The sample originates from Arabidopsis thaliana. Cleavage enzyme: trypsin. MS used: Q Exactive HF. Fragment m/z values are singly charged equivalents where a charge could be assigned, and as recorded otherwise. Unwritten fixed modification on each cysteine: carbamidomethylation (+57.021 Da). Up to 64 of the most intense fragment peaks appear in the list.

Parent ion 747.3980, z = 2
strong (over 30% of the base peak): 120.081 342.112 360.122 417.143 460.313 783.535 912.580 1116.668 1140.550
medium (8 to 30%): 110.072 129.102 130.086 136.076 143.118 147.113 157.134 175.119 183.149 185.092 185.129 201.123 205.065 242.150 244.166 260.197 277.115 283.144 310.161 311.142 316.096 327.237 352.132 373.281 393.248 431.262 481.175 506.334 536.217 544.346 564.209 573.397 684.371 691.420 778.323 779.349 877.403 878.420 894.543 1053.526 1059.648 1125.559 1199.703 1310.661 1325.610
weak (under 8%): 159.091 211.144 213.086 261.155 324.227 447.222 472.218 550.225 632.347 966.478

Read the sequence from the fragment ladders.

The 2+ precursor at m/z 747.3980 corresponds to a neutral mass of 1492.781 Da.

With water plus a proton (19.018) as the starting point, the y ladder from the C-terminus reads:
y1 147.113: +128.095 = K
y2 260.197: +113.084 = L/I
y3 373.281: +113.084 = L/I
y4 460.313: +87.032 = S
y5 573.397: +113.084 = L/I
y7 783.535: +210.138 = possibly L/I + P (order not shown)
y8 912.580: +129.045 = E
y9 1059.648: +147.068 = F
y10 1116.668: +57.020 = G
Subtracting the last y ion from MH+: 377.12 = unidentified residues

The steps fix <gap 377.12>GFE<gap 210.138>LSLLK, where a mass stands for residues that they leave open. Read L as L or I.

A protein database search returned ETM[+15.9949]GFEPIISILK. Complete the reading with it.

Gap 377.12 -> ETM[+15.9949] (377.126)
Gap 210.138 -> PI (210.137)
Calculated mass 1492.785 Da; observed 1492.781 Da.

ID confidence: firm
Fragment annotation:
- 120.08: Imm-F
- 129.10: y1-H2O
- 130.09: y1-NH3
- 147.11: y1
- 183.15: internal PI-CO
- 201.12: internal IS
- 205.07: internal M[+15.9949]G
- 211.14: internal PI
- 213.09: b2-H2O
- 260.20: y2
- 324.23: internal PII
- 352.13: internal M[+15.9949]GF
- 360.12: b3-H2O
- 373.28: y3
- 417.14: b4-H2O
- 460.31: y4
- 481.18: internal M[+15.9949]GFE
- 564.21: b5-H2O
- 573.40: y5
- 783.54: y7
- 912.58: y8
- 1059.65: y9
- 1116.67: y10
- 1199.70: y11-CH4SO